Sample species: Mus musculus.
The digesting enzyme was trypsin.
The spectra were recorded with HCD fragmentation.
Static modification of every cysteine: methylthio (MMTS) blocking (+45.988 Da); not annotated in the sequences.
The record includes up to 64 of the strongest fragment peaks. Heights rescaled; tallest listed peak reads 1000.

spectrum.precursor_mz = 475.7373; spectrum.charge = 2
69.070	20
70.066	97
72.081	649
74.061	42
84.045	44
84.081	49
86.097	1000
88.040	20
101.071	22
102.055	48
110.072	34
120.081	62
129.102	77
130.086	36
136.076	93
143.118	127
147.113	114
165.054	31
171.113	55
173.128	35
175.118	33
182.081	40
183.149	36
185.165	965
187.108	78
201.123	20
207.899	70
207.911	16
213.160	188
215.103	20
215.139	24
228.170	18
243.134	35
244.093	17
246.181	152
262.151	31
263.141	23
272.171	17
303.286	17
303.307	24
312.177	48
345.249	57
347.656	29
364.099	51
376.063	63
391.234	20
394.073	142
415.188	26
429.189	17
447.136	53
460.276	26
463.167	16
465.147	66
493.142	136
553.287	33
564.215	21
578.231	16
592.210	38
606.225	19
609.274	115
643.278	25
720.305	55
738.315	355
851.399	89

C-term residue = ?
It is lysine (K).

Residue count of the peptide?
8 residues.

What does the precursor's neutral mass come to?
(m/z − 1.00728) × 2 = 949.460 Da.

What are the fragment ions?
imm. L/I = 86.097; a2 = 185.165; imm. V = 72.081; y6 = 738.315; b2 = 213.160; y2 = 246.181; internal-ECD = 394.073; internal-ECDV = 493.142; y5 = 609.274; y1 = 147.113; y7 = 851.399; internal-DV-CO = 187.108; y1-H2O = 129.102; internal-ECD-H2O = 376.063; y3 = 345.249; y6-H2O = 720.305; internal-CDV = 364.099; imm. K-NH3 = 84.081; imm. E = 102.055; imm. E-H2O = 84.045; y1-NH3 = 130.086; internal-IE = 243.134; y4 = 460.276; internal-IE-CO = 215.139; internal-DV = 215.103; imm. D = 88.040; b5 = 606.225; y2-H2O = 228.170; a5 = 578.231; internal-CDVV = 463.167

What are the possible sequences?
VIECDVVK (secure, 99%)

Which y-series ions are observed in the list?
y1, y2, y3, y4, y5, y6 and y7.

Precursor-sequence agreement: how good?
We calculate m/z 475.7379, so the error is -1.3 ppm.

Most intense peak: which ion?
Peak m/z 86.097 -> imm. L/I: the immonium ion of leucine or isoleucine.

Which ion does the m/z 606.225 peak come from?
The peak at m/z 606.225 belongs to b5, i.e. the first 5 residues (VIECD), charge 1+.